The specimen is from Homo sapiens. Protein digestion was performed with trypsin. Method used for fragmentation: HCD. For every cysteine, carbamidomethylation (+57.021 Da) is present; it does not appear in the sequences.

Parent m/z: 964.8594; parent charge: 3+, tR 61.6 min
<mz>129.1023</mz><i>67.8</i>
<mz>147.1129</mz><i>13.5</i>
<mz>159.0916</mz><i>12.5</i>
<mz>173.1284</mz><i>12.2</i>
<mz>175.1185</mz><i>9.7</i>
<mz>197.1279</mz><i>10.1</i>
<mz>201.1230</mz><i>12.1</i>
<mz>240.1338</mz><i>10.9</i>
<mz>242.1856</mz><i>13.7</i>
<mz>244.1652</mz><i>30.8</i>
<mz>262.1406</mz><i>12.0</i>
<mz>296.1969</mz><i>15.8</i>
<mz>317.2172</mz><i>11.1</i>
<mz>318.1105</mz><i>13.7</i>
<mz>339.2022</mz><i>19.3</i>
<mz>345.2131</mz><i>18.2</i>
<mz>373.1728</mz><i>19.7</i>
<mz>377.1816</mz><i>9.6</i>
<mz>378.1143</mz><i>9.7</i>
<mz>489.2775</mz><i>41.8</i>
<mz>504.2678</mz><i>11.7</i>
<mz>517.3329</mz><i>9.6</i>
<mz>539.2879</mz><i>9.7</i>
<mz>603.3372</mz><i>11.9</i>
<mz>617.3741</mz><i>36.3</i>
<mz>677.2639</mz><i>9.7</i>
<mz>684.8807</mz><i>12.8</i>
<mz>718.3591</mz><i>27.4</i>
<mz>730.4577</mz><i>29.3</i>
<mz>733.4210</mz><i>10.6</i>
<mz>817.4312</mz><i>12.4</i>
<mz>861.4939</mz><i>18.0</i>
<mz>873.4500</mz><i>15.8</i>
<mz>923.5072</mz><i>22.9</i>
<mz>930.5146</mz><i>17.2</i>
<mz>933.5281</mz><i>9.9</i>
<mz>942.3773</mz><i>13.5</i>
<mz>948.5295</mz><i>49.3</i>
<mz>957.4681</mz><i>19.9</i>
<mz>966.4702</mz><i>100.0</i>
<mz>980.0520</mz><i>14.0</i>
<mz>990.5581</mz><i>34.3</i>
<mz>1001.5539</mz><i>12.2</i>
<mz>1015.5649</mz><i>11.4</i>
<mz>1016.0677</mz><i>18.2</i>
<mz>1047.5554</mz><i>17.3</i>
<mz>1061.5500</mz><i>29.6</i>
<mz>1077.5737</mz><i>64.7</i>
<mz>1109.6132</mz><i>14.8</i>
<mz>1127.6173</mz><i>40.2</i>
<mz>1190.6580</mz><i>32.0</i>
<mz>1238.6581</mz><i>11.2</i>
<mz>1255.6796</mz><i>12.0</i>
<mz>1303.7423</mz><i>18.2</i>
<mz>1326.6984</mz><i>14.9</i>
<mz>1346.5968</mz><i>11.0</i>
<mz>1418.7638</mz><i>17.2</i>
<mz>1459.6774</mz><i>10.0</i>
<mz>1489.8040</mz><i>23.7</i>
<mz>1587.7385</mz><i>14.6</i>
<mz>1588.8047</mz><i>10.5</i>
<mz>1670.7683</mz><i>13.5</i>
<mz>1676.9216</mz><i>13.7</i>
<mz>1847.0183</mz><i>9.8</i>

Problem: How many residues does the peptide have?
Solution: It contains 26 residues.

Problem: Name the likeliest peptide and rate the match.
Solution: LKGYTNWAIGLSVADLIESMLKNLSR
Confidence: 0.99

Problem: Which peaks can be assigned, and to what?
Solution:
y9: 1077.5737
y8: 948.5295
y4: 489.2775
y5: 617.3741
y10: 1190.6580
y6: 730.4577
y13: 1489.8040
y17++: 923.5072
int. SVAD: 373.1728
y19++ iso1: 1016.0677
y11: 1303.7423
y7: 861.4939
b9: 1047.5554
y12: 1418.7638
y8-H2O: 930.5146
y18++: 980.0520
b2: 242.1856
imm(W): 159.0916
y19++: 1015.5649
y1: 175.1185
y9++: 539.2879